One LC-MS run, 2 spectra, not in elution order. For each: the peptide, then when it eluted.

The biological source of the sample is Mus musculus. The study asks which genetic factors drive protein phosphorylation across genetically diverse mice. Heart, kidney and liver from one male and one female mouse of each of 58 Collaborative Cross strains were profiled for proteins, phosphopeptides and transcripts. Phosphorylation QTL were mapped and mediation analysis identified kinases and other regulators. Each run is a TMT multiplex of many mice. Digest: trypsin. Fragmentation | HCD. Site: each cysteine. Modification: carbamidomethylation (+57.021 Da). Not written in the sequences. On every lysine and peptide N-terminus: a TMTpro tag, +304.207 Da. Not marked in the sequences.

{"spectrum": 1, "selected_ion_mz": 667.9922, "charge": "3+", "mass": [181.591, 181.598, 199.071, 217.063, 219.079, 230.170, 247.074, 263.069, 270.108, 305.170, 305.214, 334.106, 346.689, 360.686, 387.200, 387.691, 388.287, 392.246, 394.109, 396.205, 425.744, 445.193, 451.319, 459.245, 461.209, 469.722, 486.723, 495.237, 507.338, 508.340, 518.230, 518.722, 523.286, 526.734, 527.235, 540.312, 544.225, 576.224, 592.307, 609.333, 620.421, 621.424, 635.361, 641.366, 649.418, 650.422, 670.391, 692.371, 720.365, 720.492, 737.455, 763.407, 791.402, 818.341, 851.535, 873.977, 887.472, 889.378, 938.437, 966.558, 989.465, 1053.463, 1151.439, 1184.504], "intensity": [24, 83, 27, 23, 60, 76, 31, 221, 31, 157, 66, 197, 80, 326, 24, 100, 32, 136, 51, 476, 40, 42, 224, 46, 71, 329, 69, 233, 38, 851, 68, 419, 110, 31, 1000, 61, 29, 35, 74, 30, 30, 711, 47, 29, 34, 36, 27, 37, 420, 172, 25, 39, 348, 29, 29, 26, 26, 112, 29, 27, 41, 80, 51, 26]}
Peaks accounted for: y2 (508.340) | y3 (621.424) | b4-H3PO4 (720.365) | b5-H3PO4 (791.402) | y1 (451.319) | internal-M(ox)D (263.069) | internal-AM(ox)D (334.106) | y4 (720.492) | b1 (392.246) | b5 (889.378) | b2 (523.286) | b7-H3PO4 (1053.463) | b3-H3PO4 (592.307) | intact tag (305.214) | internal-AM(ox) (219.079) | internal-M(ox)DM (394.109) | b7 (1151.439) | internal-DM (247.074) | b6-H3PO4 (938.437) | b4 (818.341) | y5 (851.535) | y6 (966.558) | b8-H3PO4 (1184.504)
ID: SMS(ph)QAM(ox)DMVLGK (99%)
RT: 90.7 min

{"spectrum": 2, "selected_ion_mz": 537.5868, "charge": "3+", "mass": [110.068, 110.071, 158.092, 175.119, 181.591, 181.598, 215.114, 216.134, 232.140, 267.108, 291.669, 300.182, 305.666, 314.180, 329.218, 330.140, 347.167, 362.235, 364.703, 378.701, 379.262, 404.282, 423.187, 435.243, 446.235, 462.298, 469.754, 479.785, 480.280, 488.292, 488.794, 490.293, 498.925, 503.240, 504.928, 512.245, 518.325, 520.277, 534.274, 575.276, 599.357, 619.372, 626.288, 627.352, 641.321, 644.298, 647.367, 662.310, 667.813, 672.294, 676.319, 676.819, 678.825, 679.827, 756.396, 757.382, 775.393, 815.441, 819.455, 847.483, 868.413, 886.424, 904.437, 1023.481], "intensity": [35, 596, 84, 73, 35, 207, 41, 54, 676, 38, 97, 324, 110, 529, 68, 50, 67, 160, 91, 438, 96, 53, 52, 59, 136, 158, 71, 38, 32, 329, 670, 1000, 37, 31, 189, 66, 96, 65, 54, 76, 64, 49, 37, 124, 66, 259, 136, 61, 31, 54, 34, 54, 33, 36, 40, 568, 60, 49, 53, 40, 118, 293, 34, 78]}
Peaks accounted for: b2 (490.293) | y2 (232.140) | imm H (110.071) | y7-H3PO4 (757.382) | b3++ (314.180) | b4++ (378.701) | y8-H3PO4 (886.424) | y6-H3PO4 (644.298) | precursor-H3PO4+++ (504.928) | b1 (362.235) | a2 (462.298) | y4 (446.235) | b3 (627.352) | b3-NH3++ (305.666) | y1-NH3 (158.092) | y9-H3PO4 (1023.481) | y5 (575.276) | y1 (175.119) | b6-H3PO4++ (469.754) | y3 (347.167) | y9-H3PO4++ (512.245) | b9-H3PO4++ (641.321) | a3 (599.357) | b5++ (435.243) | b7-H3PO4++ (534.274) | y3-NH3 (330.140) | y2-NH3 (215.114) | b4 (756.396) | internal-HE (267.108)
ID: GQHELS(ph)EVDGR (99%)
RT: 19.8 min